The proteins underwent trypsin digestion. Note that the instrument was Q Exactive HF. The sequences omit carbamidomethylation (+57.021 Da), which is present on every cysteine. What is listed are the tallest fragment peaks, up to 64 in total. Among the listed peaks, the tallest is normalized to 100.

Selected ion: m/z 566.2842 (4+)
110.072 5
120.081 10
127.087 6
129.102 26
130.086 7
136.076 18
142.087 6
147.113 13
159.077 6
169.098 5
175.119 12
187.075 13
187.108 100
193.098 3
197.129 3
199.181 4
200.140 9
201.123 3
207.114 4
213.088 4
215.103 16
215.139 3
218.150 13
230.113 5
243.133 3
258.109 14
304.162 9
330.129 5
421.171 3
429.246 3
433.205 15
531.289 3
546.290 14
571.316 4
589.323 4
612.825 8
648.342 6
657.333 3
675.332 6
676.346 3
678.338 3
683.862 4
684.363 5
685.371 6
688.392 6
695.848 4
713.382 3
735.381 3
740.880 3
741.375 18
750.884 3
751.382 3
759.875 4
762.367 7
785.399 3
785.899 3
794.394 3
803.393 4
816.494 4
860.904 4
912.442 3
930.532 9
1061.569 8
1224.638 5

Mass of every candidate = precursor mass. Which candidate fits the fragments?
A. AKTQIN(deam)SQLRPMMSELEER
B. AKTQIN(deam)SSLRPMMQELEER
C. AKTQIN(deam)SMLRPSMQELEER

Best fit: A
The counts of b and y ions that match are 15 for A, 11 for B and 11 for C.

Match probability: 98%
Fragment assignments: 175.119: y1 +R, 304.162: y2 +E, 433.205: y3 +E, 546.290: y4 +L, 675.332: y5 +E, 762.367: y6 +S, 695.848: y11 2+, 759.875: y12 2+ +Q, 803.393: y13 2+ +S, 860.904: y14 2+ +N(deam), 200.140: b2 +AK, 429.246: b4 +TQ, 571.316: b10 2+, 685.371: b12 2+ +PM, 750.884: b13 2+ +M, 785.399: b14-H2O 2+, 751.382: b13 2+ isotope, 785.899: b14-H2O 2+ isotope